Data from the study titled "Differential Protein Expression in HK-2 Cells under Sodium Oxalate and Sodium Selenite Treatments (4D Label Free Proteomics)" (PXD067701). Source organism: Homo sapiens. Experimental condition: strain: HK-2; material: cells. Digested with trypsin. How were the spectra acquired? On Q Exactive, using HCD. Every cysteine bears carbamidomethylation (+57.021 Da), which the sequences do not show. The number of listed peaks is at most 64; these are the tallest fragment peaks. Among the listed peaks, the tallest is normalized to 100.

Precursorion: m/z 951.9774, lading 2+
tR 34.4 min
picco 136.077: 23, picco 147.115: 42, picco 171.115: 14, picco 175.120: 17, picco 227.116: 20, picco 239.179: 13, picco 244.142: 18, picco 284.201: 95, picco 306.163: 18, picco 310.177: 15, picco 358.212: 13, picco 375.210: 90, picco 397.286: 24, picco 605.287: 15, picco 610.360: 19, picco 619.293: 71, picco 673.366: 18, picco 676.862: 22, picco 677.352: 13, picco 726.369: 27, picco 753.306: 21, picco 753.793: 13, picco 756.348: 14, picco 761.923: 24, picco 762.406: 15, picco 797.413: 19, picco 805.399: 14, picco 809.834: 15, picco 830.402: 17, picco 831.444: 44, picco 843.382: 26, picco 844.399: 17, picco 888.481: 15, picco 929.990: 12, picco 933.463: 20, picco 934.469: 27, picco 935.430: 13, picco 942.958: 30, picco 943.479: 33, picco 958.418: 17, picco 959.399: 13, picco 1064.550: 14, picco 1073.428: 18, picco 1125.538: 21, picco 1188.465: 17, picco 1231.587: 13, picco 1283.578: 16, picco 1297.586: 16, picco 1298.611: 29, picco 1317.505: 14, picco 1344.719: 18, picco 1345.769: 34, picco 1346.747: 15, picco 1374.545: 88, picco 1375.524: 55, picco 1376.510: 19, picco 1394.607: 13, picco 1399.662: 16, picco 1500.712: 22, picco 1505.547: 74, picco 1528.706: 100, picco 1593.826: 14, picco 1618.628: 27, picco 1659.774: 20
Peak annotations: 147.115 = y1+, 375.210 = y3+, 605.287 = y5+, 805.399 = y7+, 1659.774 = y14+, 830.402 = y14++, 244.142 = b2+, 1298.611 = b11+, 1399.662 = b12+, 1528.706 = b13+, 934.469 = y8-H2O+, 935.430 = y8-NH3+, 227.116 = b2-NH3+, 756.348 = b13-NH3++, 1500.712 = a13+, 942.958 = precursor-H2O++
Putative peptide: SRPPCQPQFSLTEPMK (outside chance)
Observed mass: 1901.940 Da